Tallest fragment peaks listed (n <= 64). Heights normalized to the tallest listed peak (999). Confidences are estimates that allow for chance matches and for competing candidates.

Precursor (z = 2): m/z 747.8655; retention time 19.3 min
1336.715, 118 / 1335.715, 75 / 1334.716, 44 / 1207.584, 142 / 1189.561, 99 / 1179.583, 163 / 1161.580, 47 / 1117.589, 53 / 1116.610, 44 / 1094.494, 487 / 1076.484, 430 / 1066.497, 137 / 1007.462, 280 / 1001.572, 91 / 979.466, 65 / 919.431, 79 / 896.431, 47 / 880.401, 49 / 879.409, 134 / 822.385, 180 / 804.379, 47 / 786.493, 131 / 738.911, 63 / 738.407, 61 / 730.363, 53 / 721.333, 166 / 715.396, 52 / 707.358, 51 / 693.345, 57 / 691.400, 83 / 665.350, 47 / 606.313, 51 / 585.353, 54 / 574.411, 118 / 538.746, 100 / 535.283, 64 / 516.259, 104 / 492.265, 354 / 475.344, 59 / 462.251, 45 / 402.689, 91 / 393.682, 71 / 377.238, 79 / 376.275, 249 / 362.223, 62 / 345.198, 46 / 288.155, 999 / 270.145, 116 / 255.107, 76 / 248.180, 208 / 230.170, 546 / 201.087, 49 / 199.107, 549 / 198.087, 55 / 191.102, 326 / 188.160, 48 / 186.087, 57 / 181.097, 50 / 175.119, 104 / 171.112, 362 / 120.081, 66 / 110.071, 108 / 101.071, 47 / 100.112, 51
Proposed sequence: [TMT6plex]-DW[Dioxidation]GTTGQSIPTA
Reliability: 0.85
Competing matches: none found
Observed mass: 1493.716 Da | Order not fixed by the main ion series: W2-T4, T11-A12
Annotation:
  101.071 immonium Q
  191.102 y(2)
  230.170 intact tag
  270.145 y(3)-H2O
  288.155 y(3)
  345.198 b(1)
  721.333 b(4)
  804.379 b(5)-H2O
  822.385 b(5)
  879.409 b(6)
  979.466 a(7)
  1007.462 b(7)
  1066.497 a(8)
  1076.484 b(8)-H2O
  1094.494 b(8)
  1179.583 a(9)
  1189.561 b(9)-H2O
  1207.584 b(9)

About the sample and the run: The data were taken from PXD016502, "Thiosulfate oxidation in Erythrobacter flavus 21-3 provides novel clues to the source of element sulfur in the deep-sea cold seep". Sample origin: Qipengyuania flava. Sample conditions: strain: 21-3; genome: CP032228; material: cells; genotype: wild type; medium: 2216E marine broth in artificial seawater. Protein digestion was performed with trypsin. Fragment spectra were generated by HCD and measured on Q Exactive Plus.